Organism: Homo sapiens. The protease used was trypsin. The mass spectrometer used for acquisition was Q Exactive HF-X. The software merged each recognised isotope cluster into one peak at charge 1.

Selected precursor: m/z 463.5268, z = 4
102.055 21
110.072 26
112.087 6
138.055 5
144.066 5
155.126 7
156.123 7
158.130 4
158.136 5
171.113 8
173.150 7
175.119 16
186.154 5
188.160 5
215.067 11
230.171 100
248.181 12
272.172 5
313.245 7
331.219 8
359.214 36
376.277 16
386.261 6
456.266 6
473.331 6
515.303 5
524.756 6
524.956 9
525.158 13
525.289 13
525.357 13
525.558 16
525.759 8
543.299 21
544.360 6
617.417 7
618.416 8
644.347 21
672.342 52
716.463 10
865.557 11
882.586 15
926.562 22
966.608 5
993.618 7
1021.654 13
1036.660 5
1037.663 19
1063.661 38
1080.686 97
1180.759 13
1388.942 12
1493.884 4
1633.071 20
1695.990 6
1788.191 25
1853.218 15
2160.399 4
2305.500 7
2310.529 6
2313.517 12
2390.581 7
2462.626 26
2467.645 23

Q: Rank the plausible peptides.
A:
1. [TMT6plex]-EPSEVPTPK[TMT6plex]RPR: firm, 99%

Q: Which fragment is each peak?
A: 230.171 cleaved tag | 1080.686 y7 | 672.342 b4 | 1063.661 y7-17 | 359.214 b1 | 644.347 a4 | 543.299 b3 | 102.055 immonium E | 175.119 y1 | 882.586 y5 | 525.289 b3-18 | 865.557 y5-17 | 331.219 a1 | 456.266 b2 | 112.087 immonium R-17 | 515.303 a3 | 272.172 y2 | 966.608 y6-17